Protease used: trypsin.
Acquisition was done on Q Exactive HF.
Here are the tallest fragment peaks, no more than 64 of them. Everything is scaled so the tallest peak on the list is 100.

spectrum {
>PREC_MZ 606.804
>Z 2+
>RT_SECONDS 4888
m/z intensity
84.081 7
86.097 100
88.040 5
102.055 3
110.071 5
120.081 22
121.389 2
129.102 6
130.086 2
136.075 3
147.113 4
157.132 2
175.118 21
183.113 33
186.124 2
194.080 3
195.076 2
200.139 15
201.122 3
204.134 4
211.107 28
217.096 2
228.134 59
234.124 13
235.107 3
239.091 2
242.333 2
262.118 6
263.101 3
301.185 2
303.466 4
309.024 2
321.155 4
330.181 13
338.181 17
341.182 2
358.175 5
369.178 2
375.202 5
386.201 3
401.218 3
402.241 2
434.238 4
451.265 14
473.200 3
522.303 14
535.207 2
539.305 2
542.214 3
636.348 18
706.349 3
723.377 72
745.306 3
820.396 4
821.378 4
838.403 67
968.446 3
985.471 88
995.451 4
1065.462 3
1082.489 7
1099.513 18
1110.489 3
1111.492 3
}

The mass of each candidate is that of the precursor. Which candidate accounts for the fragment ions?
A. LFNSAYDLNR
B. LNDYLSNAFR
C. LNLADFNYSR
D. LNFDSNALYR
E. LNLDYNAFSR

Choose D, LNFDSNALYR. b and y ions matched to peaks: 5 for A, 6 for B, 4 for C, 11 for D and 4 for E.

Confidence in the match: firm
Peaks accounted for:
86.10  immonium L/I
88.04  immonium D
120.08  immonium F
136.08  immonium Y
175.12  y1+
200.14  a2+
211.11  b2-NH3+
228.13  b2+
234.12  int(NF-CO)
235.11  int(FD-CO)
262.12  int(NF)
263.10  int(FD)
321.16  y2-NH3+
338.18  y2+
358.18  b3-NH3+
375.20  b3+
386.20  int(SNAL)
434.24  y3-NH3+
451.27  y3+
473.20  b4-NH3+
522.30  y4+
636.35  y5+
706.35  y6-NH3+
723.38  y6+
745.31  b7-NH3+
820.40  y7-H2O+
821.38  y7-NH3+
838.40  y7+
968.45  y8-NH3+
985.47  y8+
1082.49  y9-NH3+
1099.51  y9+